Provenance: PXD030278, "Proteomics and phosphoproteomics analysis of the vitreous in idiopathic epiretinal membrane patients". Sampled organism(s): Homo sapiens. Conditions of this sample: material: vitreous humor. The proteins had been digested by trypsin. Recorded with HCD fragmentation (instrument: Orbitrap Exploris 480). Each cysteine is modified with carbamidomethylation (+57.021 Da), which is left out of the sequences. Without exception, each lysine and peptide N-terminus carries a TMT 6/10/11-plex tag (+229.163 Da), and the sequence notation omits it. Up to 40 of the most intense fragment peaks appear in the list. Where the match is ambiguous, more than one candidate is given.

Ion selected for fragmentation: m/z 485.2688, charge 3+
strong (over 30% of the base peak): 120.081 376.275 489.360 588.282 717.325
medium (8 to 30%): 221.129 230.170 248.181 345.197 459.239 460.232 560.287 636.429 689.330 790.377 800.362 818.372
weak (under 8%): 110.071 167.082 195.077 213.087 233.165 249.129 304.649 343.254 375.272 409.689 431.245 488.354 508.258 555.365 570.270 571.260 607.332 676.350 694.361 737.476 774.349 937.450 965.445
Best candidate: DNEETFLK
Confidence: confident, 99%
Other possibilities: nothing close
Molecular formula: C59[13C]8H106N12[15N]2O21 | Precursor mass error: -1.4 ppm | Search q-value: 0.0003 | Protein match: Albumin (ALB, P02768) | Residues: 153-160 | Organism: Homo sapiens | Neutral mass: 1452.785 Da
Fragment matches: immonium F = 120.081 | y1 = 376.275 | y2 = 489.360 | b3 = 588.282 | b4 = 717.325 | b5-H2O = 800.362 | b2 = 459.239 | y3 = 636.429 | b5 = 818.372 | a3 = 560.287 | intact tag = 230.170 | a4 = 689.330 | b1 = 345.197 | a5 = 790.377 | y4 = 737.476 | a2 = 431.245 | a6 = 937.450 | b6 = 965.445 | b3-H2O = 570.270 | b3-NH3 = 571.260